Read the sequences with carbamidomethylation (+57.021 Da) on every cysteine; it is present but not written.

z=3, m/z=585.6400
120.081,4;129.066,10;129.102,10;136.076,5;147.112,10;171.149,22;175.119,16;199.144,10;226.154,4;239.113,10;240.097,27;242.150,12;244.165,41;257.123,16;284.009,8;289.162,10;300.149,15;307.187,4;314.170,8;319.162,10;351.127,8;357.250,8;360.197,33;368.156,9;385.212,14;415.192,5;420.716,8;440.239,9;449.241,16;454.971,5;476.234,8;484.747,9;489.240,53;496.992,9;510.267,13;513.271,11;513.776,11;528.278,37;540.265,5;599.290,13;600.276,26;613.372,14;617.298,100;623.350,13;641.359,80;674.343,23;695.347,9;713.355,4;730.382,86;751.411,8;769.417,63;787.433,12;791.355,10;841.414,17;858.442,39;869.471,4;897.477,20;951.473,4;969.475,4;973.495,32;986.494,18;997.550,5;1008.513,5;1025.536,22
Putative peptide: ERELLQQQLQEANR
Match confidence: confident, 99%
Modified residues: none
Formula: C72H123N25O26
Theoretical neutral mass: 1753.9071 Da
Precursor error: -5.1 ppm
Bond coverage: 11 of 13
Observed mass: 1753.898 Da
Stretches of unproven order: E1-E3
Explained peaks: 175.119 y1; 289.162 y2; 360.197 y3; 489.240 y4; 617.298 y5; 730.382 y6; 858.442 y7; 986.494 y8; 415.192 b3; 528.278 b4; 641.359 b5; 769.417 b6; 385.212 b6^2; 897.477 b7; 449.241 b7^2; 1025.536 b8; 513.271 b8^2; 599.290 y5-H2O; 600.276 y5-NH3; 300.149 y5-H2O^2; 713.355 y6-NH3; 841.414 y7-NH3; 420.716 y7-H2O^2; 969.475 y8-NH3; 484.747 y8-H2O^2; 510.267 b4-H2O; 623.350 b5-H2O; 751.411 b6-H2O; 440.239 b7-H2O^2; 1008.513 b8-NH3; 242.150 internal LQ; 257.123 internal QQ; 513.776 b8^2 iso1

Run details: Material from Homo sapiens was analysed. Tandem mass spectra were obtained by HCD.